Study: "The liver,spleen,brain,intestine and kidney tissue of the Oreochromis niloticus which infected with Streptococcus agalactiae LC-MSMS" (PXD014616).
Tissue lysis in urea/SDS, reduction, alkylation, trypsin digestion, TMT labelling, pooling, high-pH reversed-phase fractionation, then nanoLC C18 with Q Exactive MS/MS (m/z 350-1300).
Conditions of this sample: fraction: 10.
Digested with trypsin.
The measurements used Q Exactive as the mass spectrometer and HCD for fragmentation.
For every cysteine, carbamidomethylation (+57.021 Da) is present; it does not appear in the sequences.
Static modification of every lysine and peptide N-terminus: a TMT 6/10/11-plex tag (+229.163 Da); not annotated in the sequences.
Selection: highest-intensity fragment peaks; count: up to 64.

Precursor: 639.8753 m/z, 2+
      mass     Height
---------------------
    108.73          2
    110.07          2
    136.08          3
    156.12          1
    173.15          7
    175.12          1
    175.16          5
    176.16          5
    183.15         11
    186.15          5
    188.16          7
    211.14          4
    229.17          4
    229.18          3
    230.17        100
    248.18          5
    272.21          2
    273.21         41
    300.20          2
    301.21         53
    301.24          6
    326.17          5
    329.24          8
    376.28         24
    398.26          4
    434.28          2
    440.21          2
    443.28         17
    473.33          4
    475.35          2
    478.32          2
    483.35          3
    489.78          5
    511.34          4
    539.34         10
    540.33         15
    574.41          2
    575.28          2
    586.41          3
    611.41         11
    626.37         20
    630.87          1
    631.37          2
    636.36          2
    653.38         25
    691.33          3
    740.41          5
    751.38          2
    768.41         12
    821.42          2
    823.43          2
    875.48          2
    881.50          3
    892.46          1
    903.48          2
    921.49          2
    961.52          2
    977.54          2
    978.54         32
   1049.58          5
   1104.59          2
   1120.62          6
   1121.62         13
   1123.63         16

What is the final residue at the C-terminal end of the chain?
K (lysine).

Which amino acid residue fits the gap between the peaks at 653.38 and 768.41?
That is a gap of 115.03, so it matches aspartate (D) (residue mass 115.03).

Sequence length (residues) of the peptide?
Its length is 7 residues.

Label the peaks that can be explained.
376.28 y(1)
539.34 y(2)
653.38 y(3)
768.41 y(4)
881.50 y(5)
978.54 y(6)
489.78 y(6)^2
301.21 b(1)
398.26 b(2)
511.34 b(3)
626.37 b(4)
740.41 b(5)
903.48 b(6)
636.36 y(3)-17
751.38 y(4)-17
961.52 y(6)-17
273.21 a(1)
483.35 a(3)
875.48 a(6)
630.87 parent-18^2
631.37 parent-17^2
183.15 PI-28 internal
211.14 PI internal
326.17 PID internal
440.21 PIDN internal
136.08 Y immonium
230.17 intact tag

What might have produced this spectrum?
APIDNYK
Reliability: firm

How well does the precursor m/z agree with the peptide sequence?
The calculated m/z comes out at 639.8765, for an error of -1.9 ppm.